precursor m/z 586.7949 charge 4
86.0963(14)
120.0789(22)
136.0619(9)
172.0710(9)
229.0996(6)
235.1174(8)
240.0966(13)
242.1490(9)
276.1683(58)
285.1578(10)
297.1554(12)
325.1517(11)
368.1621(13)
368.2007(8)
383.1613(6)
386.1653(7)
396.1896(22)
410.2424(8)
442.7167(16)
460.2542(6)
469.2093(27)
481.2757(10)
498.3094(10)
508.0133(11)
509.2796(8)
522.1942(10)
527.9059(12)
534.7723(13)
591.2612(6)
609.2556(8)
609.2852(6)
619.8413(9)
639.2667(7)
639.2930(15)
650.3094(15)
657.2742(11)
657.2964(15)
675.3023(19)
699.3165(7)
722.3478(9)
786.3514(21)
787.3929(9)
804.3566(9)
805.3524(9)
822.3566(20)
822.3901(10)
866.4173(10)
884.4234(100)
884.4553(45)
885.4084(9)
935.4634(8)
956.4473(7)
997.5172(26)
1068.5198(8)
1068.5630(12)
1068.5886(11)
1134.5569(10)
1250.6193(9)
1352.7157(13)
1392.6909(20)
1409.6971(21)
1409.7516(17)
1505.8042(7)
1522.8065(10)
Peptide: EQQTSTFLGNGIAIPHGTTDTR
Confidence: 0.90
Mods: none
Elemental formula: C99H158N30O36
Precursor error: +2.1 ppm
Matched intensity: 59%
Bonds covered: 12 of 21
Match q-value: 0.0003
From protein: Multiphosphoryl transfer protein (fruB, P69812)
Species: Escherichia coli
Neutral mass: 2343.150 Da
Order taken from the database: E1-Q3, T4-T6, G11-I12, P15-H16, T18-D20, T21-R22
Interpreted peaks: 86.0963 -> imm. L/I; 120.0789 -> imm. F; 172.0710 -> internal-GN; 240.0966 -> b2-H2O; 242.1490 -> internal-GIA; 276.1683 -> y2; 285.1578 -> internal-LGN; 297.1554 -> y5^2; 368.1621 -> b3-H2O; 386.1653 -> b3; 442.7167 -> y8^2; 469.2093 -> b4-H2O; 534.7723 -> y10^2; 619.8413 -> y12^2; 650.3094 -> y6; 657.2742 -> b6-H2O; 675.3023 -> b6; 804.3566 -> b7-H2O; 805.3524 -> b7-NH3; 822.3566 -> b7; 866.4173 -> y8-H2O; 884.4234 -> y8; 935.4634 -> b8; 997.5172 -> y9; 1068.5630 -> y10; 1352.7157 -> y13; 1392.6909 -> y14-NH3; 1409.6971 -> y14; 1505.8042 -> y15-NH3; 1522.8065 -> y15

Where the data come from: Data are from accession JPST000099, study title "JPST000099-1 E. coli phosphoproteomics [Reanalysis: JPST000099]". Sample source (organism): Escherichia coli. Sample conditions: extract: phosphopeptide enrichment. Digestion was done with trypsin. Instrument used: TripleTOF 5600.